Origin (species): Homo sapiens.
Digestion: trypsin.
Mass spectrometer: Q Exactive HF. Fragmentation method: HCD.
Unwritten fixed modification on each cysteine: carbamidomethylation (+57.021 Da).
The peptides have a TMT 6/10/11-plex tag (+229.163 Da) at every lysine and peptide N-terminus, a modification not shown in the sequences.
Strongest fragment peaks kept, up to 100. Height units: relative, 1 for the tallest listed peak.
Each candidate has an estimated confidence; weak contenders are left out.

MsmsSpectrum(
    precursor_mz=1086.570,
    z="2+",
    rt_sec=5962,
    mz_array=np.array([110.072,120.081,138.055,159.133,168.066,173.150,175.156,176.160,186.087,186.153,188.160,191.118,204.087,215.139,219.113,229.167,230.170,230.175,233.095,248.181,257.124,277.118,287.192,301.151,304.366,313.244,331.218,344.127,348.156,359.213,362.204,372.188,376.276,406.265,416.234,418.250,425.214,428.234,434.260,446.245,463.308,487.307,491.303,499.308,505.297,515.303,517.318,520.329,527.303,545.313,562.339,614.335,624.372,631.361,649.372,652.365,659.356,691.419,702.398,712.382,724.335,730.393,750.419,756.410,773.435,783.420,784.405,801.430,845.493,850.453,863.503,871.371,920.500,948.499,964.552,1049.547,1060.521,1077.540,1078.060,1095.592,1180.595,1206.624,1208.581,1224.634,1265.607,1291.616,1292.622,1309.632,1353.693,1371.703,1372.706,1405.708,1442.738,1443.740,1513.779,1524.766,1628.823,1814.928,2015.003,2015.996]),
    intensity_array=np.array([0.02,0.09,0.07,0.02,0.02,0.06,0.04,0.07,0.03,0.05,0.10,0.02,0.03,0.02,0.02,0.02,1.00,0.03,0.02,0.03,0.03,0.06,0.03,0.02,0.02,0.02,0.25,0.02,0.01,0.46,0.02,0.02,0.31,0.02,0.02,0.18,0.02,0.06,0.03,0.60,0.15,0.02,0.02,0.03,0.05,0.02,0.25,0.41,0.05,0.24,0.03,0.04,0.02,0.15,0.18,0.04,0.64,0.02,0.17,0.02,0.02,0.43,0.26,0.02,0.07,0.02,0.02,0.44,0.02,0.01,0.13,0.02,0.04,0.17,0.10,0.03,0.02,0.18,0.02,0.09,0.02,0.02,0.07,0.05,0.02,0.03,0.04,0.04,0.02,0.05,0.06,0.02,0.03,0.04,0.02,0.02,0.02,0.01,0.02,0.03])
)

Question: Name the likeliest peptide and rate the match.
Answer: ESVNAAFEMTLTEGSK
Assignment confidence: 99%
Not ruled out: none in contention

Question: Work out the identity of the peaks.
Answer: 230.170 (intact tag) | 659.356 (b4) | 446.245 (b2) | 359.213 (b1) | 801.430 (b6) | 730.393 (b5) | 520.329 (y3) | 376.276 (y1) | 750.419 (y5) | 517.318 (a3) | 331.218 (a1) | 545.313 (b3) | 418.250 (a2) | 649.372 (y4) | 1077.540 (b8) | 702.398 (a5) | 948.499 (b7) | 463.308 (y2) | 631.361 (y4-H2O) | 863.503 (y6) | 964.552 (y7) | 120.081 (F immonium) | 1095.592 (y8) | 773.435 (a6) | 1208.581 (b9) | 428.234 (b2-H2O) | 277.118 (internal-FE) | 1372.706 (y10 13C) | 1371.703 (y10) | 1224.634 (y9) | 527.303 (b3-H2O) | 920.500 (a7) | 1309.632 (b10) | 1443.740 (y11 13C) | 1292.622 (b10-H2O 13C) | 1291.616 (b10-H2O) | 1049.547 (a8) | 257.124 (internal-NAA) | 1442.738 (y11) | 186.087 (internal-NA) | 1206.624 (y9-H2O) | 784.405 (b6-NH3) | 372.188 (internal-SVNA) | 215.139 (internal-TL) | 1060.521 (b8-NH3) | 1513.779 (y12) | 301.151 (internal-SVN) | 712.382 (b5-H2O) | 845.493 (y6-H2O) | 233.095 (internal-MT) | 1078.060 (prec-NH3 2+) | 783.420 (b6-H2O) | 191.118 (internal-AF-CO) | 1353.693 (y10-H2O) | 219.113 (internal-AF) | 348.156 (internal-AFE)

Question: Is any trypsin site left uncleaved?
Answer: No site was missed.

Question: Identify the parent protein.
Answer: Enoyl-CoA hydratase, mitochondrial (ECHS1, P30084), residues 242 to 257.

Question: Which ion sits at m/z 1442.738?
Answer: The peak at m/z 1442.738 is the ion y11, which here means the last 11 residues (AFEMTLTEGSK), charge 1+.